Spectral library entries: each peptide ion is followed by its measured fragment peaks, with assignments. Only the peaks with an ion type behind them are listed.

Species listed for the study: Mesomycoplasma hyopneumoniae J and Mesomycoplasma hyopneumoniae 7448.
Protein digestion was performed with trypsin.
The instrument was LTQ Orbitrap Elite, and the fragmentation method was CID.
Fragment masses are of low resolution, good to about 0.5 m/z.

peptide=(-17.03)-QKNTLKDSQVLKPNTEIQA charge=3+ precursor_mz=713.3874
678.43	16	b6-H2O
684.35	100	b12^2
696.45	32	b6
811.31	3	b7
Chance of being right: 0.98

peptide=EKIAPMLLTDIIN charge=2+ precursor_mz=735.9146
424.23	29	b4-H2O
442.28	42	b4
575.15	34	y5
613.56	71	b11^2
670.11	92	b12^2 or b6
688.27	55	y6
689.42	23	y6 isotope
726.88	24	p-H2O^2
765.33	31	b7-H2O
783.48	44	b7
801.30	25	y7
878.56	36	b8-H2O
879.63	20	b8-H2O isotope
896.45	42	b8
897.47	24	b8 isotope
997.35	20	b9
1029.60	100	y9
1030.59	30	y9 isotope
1083.58	23	y10-NH3
1100.66	21	y10
1112.66	21	b10
1207.69	26	b11-H2O
1225.76	61	b11
1226.78	25	b11 isotope
1338.76	21	b12
Chance of being right: 0.99

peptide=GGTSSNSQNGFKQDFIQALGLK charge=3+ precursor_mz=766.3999
629.55	55	y6
719.22	42	b8
854.30	47	y15^2
897.72	98	y16^2
954.39	71	y17^2
998.39	100	y18^2
1041.93	87	y19^2
Chance of being right: 0.99

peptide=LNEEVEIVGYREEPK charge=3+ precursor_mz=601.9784
228.10	4	b2
244.14	3	y2
340.19	2	b3-NH3
357.24	2	b3
439.86	4	y7^2
489.25	4	y8^2
610.57	15	y10^2
660.11	47	y11^2
724.63	30	y12^2
780.10	8	y13-H2O^2
789.18	100	y13^2
846.20	32	y14^2
Chance of being right: 0.99

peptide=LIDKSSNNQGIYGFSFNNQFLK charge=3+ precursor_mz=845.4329
529.54	15	b10^2
585.98	44	b11^2
601.35	17	y10^2
649.55	28	y5
667.45	19	b12^2
683.08	73	y11^2
763.51	49	y6
764.62	24	y6 isotope
769.65	47	b14^2
910.64	56	y7
911.62	27	y7 isotope
943.67	28	b17^2
997.54	100	y8
998.59	52	y8 isotope
1000.74	34	b18^2
1057.68	19	b10
1064.48	16	b19^2
1138.08	17	b20^2
1144.57	33	y9
1154.93	25	y20^2
1170.72	43	b11
1171.71	29	b11 isotope
1194.99	61	b21^2
1201.67	67	y10
1202.73	61	y10 isotope
1333.77	16	b12
1364.76	44	y11
1365.74	33	y11 isotope
Chance of being right: 0.99